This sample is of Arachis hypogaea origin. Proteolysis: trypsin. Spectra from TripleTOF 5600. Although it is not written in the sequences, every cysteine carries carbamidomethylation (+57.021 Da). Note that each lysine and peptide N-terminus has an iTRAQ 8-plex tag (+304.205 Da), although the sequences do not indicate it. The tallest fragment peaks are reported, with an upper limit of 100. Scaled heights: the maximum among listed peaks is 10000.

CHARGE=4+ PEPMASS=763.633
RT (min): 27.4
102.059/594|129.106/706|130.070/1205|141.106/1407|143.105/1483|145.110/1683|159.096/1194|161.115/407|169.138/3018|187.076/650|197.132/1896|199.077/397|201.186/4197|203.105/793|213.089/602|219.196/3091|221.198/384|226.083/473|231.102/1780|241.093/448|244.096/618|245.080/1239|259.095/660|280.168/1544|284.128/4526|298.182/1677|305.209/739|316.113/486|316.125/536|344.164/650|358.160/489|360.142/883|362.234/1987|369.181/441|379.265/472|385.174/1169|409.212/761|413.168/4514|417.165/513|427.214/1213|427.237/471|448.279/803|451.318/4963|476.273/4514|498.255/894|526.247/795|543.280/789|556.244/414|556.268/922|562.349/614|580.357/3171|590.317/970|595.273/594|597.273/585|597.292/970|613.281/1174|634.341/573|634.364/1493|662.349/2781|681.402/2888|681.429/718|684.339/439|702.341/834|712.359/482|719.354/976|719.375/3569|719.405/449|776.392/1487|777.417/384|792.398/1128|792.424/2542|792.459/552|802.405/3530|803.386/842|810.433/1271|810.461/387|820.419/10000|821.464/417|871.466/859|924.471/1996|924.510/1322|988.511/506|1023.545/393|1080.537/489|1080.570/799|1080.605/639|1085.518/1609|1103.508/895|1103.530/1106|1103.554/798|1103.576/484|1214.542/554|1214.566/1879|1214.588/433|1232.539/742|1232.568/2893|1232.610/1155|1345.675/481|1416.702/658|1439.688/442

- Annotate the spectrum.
  y(1) +K (451.318), y(2) +E (580.357), y(3) +T (681.402), y(4) +E (810.461), y(5) +N (924.510), y(6) +V (1023.545), y(7) +G (1080.570), y(10) +TEE (1439.688), b(1) +G (362.234), b(2) +N (476.273), b(3) +W (662.349), b(4) +G (719.375), b(5) +T (820.419), b(7) +PA (988.511), b(8) +D (1103.554), b(9) +E (1232.568), b(10) +I (1345.675), b(11) +A (1416.702), y(2)-H2O (562.349), y(4)-H2O (792.424), b(4)-NH3 (702.341), b(5)-H2O (802.405), b(5)-NH3 (803.386), b(8)-H2O (1085.518), b(9)-H2O (1214.566), a(2) (448.279), a(3) (634.364), int. ADE (316.113), int. DEI (358.160), int. PADE (413.168), int. PVTE (427.214), int. PADEI (526.247), int. PVTEEG (613.281), whole tag (305.209)

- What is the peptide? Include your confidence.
  GNWGTPADEIAPVTEEGVNETEK
Estimated confidence: 99%
Runners-up: nothing close

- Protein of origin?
  Hyaluronan/mRNA-binding protein domain-containing protein (Ahy_B09g095376, A0A444XDN9), residues 182 to 204; the same sequence is also encoded elsewhere (other genes: 1).

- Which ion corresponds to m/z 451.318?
  The identity of the m/z 451.318 peak is y(1): the last residue (K), charge 1+.